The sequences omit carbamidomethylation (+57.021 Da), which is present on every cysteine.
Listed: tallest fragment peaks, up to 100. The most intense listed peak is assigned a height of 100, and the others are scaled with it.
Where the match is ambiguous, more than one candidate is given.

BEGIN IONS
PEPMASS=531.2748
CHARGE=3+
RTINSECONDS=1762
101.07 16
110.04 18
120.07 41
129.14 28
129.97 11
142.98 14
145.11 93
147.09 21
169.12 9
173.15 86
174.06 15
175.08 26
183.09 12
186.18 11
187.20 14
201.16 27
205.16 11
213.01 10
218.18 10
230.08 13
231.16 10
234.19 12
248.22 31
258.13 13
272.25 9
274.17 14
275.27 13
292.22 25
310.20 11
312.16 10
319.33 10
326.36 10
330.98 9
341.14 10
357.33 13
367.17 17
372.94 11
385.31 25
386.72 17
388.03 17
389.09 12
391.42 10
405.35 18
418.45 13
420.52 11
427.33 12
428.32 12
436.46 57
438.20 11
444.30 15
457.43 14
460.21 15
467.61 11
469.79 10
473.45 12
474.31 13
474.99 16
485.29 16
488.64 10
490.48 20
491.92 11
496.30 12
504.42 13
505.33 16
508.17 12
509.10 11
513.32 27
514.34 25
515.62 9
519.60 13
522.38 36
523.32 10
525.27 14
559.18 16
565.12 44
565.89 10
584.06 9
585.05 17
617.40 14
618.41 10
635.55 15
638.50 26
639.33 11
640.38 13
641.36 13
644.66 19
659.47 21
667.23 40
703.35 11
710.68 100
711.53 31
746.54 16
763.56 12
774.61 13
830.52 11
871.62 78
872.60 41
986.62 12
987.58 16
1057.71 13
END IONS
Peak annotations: y1+ 175.08, y2+ 274.17, y4+ 444.30, y6+ 659.47, y7+ 774.61, y8+ 871.62, y8++ 436.46, y9+ 986.62, y10+ 1057.71, y11++ 565.12, y12++ 638.50, y13++ 667.23, y14++ 710.68, b2+ 173.15, b11-H2O++ 522.38, a2+ 145.11, immonium F 120.07, y8+ M+1 872.60
Candidate: TASGFAADPDKSAVVR
Certainty: 99%
Alternative assignments: none in contention
PTMs: none
Chemical formula: C68H110N20O24
Monoisotopic mass: 1590.8002 Da
Precursor mass error: +1.5 ppm
Matched intensity: 39%
Backbone bonds with an ion: 12 of 15
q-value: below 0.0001
Source protein: Sporozoite protein with an altered thrombospondin repeat SPATR (TGME49_293900, A0A125YR89)
Residues: 193-208
Neutral mass: 1590.803 Da

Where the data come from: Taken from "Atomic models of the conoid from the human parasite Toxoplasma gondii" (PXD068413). The biological source of the sample is Toxoplasma gondii. The digest was prepared with trypsin. For these measurements the instrument was Orbitrap Eclipse. Fragment m/z values are accurate only to about 0.5.